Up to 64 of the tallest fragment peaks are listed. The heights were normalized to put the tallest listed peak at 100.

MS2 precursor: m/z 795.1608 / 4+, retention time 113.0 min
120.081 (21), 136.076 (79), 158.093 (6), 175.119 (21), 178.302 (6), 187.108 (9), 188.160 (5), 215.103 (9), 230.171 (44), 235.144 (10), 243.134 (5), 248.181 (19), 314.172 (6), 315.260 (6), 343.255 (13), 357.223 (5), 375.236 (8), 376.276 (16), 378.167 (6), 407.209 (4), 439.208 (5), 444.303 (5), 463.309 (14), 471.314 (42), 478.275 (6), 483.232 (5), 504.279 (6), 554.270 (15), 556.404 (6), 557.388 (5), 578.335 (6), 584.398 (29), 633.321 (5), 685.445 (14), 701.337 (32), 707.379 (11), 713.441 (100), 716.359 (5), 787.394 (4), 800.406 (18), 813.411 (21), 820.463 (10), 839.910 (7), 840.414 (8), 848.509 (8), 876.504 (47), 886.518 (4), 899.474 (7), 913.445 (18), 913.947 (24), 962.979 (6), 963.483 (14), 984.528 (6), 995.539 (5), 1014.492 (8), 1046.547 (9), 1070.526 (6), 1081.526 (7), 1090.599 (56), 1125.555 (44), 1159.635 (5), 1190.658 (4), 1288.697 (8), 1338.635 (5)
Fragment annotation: 175.119 -> y1 +R, 375.236 -> y3 +TV, 504.279 -> y4 +E, 633.321 -> y5 +E, 439.208 -> y7^2 +PM[+15.9949], 343.255 -> b1 +[+229.1629]-L, 471.314 -> b2 +Q, 584.398 -> b3 +L, 713.441 -> b4 +E, 876.504 -> b5 +Y, 1090.599 -> b7 +VD, 158.093 -> y1-NH3, 357.223 -> y3-H2O, 716.359 -> y6-CH4SO, 813.411 -> y7-CH4SO, 407.209 -> y7-CH4SO^2, 1125.555 -> y10-CH4SO, 315.260 -> a1, 556.404 -> a3, 848.509 -> a5, 187.108 -> int. VD-CO, 215.103 -> int. VD, 243.134 -> int. LE, 314.172 -> int. VDV, 378.167 -> int. YVD, 483.232 -> int. NRPD, 120.081 -> immonium F, 136.076 -> immonium Y, 230.171 -> cleaved tag
Possible sequences: {"[+229.1629]-LQLEYVDVVFANRPDPNTPM[+15.9949]EETVR": 0.90}
Formula: C137[13C]4H222N35[15N]O45S
Explained intensity: 64%
Bonds covered: 11 of 24
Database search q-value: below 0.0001
Protein's organism: Mus musculus
Precursor neutral mass: 3176.614 Da
Probably co-isolated: [+229.1629]-TLLQGSGC[+57.0215]LAGIYLEDSK[+229.1629]/3 at m/z 795.10, with 376.276 -> y1, 444.303 -> b2, 463.309 -> y2, 557.388 -> b3, 578.335 -> y3, 685.445 -> b4, 707.379 -> y4, 820.463 -> y5, 886.518 -> b7, 1046.547 -> b8, 1159.635 -> b9

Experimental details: Species: Mus musculus. Conditions of this sample: material: spinal cord, Triton X-100 insoluble fraction; extract: 0.5% Triton X-100 insoluble fraction. The protein sample was treated with trypsin for digestion. Instrument: Orbitrap Fusion Lumos.